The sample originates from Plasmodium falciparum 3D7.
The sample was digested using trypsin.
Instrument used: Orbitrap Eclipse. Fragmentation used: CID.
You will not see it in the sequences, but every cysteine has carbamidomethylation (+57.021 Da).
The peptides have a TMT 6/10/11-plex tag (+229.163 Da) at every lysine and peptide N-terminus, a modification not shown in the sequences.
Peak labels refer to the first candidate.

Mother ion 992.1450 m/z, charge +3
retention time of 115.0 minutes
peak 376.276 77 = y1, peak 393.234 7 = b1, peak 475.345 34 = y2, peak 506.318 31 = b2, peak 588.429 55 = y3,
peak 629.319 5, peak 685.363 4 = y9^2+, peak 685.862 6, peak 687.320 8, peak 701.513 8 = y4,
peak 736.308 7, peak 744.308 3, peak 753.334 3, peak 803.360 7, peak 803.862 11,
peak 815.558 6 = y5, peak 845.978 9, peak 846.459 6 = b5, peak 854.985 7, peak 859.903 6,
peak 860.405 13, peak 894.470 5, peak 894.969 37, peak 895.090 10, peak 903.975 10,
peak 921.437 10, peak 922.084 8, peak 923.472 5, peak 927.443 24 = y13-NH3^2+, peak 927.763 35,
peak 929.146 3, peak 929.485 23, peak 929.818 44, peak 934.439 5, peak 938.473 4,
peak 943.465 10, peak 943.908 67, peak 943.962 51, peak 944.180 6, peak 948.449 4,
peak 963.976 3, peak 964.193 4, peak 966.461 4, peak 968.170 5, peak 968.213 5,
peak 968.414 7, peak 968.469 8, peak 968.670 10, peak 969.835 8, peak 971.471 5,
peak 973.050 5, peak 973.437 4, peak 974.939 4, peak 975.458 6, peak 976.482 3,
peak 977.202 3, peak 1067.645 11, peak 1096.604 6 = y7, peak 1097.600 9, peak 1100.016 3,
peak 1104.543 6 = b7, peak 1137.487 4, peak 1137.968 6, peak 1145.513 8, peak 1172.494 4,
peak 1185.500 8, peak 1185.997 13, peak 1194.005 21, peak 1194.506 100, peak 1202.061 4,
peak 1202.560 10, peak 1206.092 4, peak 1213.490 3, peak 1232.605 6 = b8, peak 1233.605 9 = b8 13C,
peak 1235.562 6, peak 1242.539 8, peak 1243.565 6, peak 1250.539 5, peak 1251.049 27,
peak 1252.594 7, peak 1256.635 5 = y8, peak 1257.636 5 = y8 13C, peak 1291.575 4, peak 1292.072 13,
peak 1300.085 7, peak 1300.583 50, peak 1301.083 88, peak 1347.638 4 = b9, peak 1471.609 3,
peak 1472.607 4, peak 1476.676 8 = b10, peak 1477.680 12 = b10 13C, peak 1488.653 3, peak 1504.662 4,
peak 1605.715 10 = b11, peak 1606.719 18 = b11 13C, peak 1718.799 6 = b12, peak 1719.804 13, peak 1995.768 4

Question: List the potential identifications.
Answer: {"YIPNEEEQDEELCS[Phospho]NNILVK": 0.99}

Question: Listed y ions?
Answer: y1, y2, y3, y4, y5, y7, y8 and y9.